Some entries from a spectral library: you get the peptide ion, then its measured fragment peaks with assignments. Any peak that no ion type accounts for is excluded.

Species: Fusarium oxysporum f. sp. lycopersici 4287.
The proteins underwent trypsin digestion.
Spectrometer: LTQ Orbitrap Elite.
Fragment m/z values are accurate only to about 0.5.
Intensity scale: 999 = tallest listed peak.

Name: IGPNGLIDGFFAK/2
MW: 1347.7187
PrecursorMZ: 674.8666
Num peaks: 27
120.20 182 immonium F
143.14 69 a2
147.09 329 y1
200.21 172 y2-H2O
218.24 302 y2
240.20 76 a3
365.17 808 y3 or b4-NH3
411.34 232 a5
422.31 404 b5-NH3
524.40 217 a6
535.31 242 b6-NH3
552.53 344 b6
569.44 788 y5
684.48 786 y6
685.32 137 y6 M+1
797.51 999 y7
798.63 158 y7 M+1
910.69 323 y8
967.65 615 y9
968.53 187 y9 M+1
1064.66 105 y10-NH3
1065.71 79 y10-NH3 M+1
1081.70 403 y10
1082.63 194 y10 M+1
1218.77 72 y12-NH3
1235.74 198 y12
1236.78 62 y12 M+1
How sure: very strong, 99%

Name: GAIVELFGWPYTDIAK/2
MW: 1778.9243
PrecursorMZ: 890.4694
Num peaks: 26
120.29 46 immonium F
129.15 85 b2
136.14 39 immonium Y
147.14 107 y1
218.19 131 y2
242.20 511 b3
313.37 142 a4 or y3-H2O
331.26 157 y3
341.29 219 b4
446.32 127 y4
470.34 177 b5
547.36 170 y5
548.36 82 y5 M+1
730.60 84 b7
789.48 72 y7-H2O
807.52 999 y7
808.65 182 y7 M+1
993.63 184 y8
994.53 47 y8 M+1
1050.66 368 y9
1051.55 150 y9 M+1
1179.80 35 y10-H2O
1197.69 354 y10
1198.75 134 y10 M+1
1310.80 122 y11
1311.72 58 y11 M+1
How sure: very strong, 99%

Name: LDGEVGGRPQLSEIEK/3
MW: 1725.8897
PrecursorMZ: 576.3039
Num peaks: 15
129.14 959 y1-H2O
147.11 619 y1
201.13 569 a2
229.13 437 b2
276.13 312 y2
286.13 410 b3
359.74 246 y6(2+)
389.17 410 y3
605.64 139 b12(2+)
607.64 999 y11(2+)
656.96 721 y12(2+)
712.40 79 y13-H2O(2+)
750.16 719 y14(2+)
807.73 649 y15(2+)
1138.64 78 y10-H2O
How sure: very strong, 99%

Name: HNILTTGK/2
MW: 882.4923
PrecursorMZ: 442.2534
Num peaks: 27
129.17 644 y1-H2O
147.18 381 y1
186.15 214 y2-H2O
204.19 705 y2
234.12 49 b2-H2O
235.07 248 b2-NH3
252.11 999 b2
287.19 61 y3-H2O
305.24 527 y3
337.26 71 a3
347.18 420 b3-H2O
365.23 672 b3
366.24 106 b3 M+1
406.29 402 y4
407.26 74 y4 M+1
450.33 66 a4
461.29 46 b4-NH3
478.36 231 b4
501.36 36 y5-H2O
519.37 206 y5
520.39 48 y5 M+1
561.40 171 b5-H2O
579.39 36 b5
632.43 147 y6
633.28 33 y6 M+1
746.49 163 y7
747.41 72 y7 M+1
How sure: very strong, 99%